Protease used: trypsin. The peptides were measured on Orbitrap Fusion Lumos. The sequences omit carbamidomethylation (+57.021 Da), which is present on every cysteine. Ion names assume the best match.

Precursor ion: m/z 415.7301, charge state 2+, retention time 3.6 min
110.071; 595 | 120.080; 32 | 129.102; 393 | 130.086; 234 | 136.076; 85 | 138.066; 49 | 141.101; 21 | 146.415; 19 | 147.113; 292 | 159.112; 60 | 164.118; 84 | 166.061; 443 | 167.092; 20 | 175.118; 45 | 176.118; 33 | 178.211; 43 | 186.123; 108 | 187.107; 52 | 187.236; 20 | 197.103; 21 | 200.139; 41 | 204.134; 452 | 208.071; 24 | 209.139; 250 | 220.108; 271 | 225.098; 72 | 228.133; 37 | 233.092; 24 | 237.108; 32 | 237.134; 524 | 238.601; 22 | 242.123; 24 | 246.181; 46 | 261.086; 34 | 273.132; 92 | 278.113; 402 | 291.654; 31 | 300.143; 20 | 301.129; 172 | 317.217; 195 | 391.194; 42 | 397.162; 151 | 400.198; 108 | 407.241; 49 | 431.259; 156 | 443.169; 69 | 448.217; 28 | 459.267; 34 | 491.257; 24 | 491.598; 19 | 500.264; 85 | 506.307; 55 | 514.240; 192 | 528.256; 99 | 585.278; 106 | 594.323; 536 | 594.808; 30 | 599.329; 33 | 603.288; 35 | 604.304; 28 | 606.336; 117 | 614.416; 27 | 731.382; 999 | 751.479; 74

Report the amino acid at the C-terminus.
K, that is, lysine.

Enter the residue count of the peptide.
It contains 7 residues.

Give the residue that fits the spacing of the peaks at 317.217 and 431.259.
With a residue mass of 114.043, asparagine (N) matches the gap of 114.042.

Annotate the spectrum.
147.113 [y1]; 204.134 [y2]; 317.217 [y3]; 431.259 [y4]; 594.323 [y5]; 731.382 [y6]; 237.134 [b2]; 400.198 [b3]; 514.240 [b4]; 129.102 [y1-H2O]; 130.086 [y1-NH3]; 186.123 [y2-H2O]; 187.107 [y2-NH3]; 209.139 [a2]; 200.139 [int(NI-CO)]; 228.133 [int(NI)]; 273.132 [int(HY-CO)]; 278.113 [int(YN)]; 301.129 [int(HY)]; 391.194 [int(YNI)]; 448.217 [int(YNIG)]; 528.256 [int(HYNI)]; 110.071 [imm H]; 136.076 [imm Y]

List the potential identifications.
VHYNIGK
Estimated confidence: 99%

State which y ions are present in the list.
y1, y2, y3, y4, y5 and y6.

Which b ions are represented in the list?
b2, b3 and b4.

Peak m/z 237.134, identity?
At m/z 237.134: b2, corresponding to the first 2 residues (VH), charge 1+.

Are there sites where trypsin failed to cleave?
No.